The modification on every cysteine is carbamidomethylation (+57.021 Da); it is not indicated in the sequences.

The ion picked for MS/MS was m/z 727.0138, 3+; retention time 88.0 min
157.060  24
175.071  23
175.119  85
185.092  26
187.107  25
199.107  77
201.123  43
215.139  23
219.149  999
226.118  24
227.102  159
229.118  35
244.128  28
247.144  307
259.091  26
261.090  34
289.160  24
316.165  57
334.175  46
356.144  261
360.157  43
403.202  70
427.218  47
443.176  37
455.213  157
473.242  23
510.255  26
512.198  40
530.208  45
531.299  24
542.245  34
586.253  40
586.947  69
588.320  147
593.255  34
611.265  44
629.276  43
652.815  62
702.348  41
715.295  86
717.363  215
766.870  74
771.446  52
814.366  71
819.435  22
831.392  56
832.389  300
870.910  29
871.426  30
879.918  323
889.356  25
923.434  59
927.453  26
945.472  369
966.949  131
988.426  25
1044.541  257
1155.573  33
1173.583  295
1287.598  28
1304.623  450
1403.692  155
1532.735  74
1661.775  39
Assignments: 157.060 (internal SS-H2O), 175.071 (internal SS), 175.119 (y1), 185.092 (internal SP), 187.107 (internal VS), 199.107 (internal PE-CO), 201.123 (internal EV-CO), 219.149 (a2), 227.102 (internal PE), 229.118 (internal EV), 247.144 (b2), 259.091 (internal EE), 261.090 (internal ME), 289.160 (y2), 316.165 (b3-H2O), 334.175 (b3), 356.144 (internal PEE), 360.157 (internal EVM), 403.202 (y3), 443.176 (internal SPEE), 455.213 (internal PEEV), 473.242 (y8++), 531.299 (y4), 586.253 (internal PEEVM), 588.320 (y5), 652.815 (y11++), 702.348 (y12++), 715.295 (internal PEEVME), 717.363 (y6), 766.870 (y13++), 831.392 (y14++), 832.389 (y7), 870.910 (y15-H2O++), 879.918 (y15++), 923.434 (y16++), 945.472 (y8), 966.949 (y17++), 1044.541 (y9), 1155.573 (y10-H2O), 1173.583 (y10), 1287.598 (y11-NH3), 1304.623 (y11), 1403.692 (y12), 1532.735 (y13), 1661.775 (y14)
Assignment: FVSSPEEVMEVIDEGKNNR (almost certain, 99%)
Precursor mass error: -3.1 ppm | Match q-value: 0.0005 | Source protein: Kinesin heavy chain (P21613) | Observed mass: 2178.020 Da

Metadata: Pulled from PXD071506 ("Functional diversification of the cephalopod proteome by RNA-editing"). The study's record names Homo sapiens and Doryteuthis pealeii. The proteins were cleaved with trypsin. Setup: Orbitrap Exploris 480, HCD.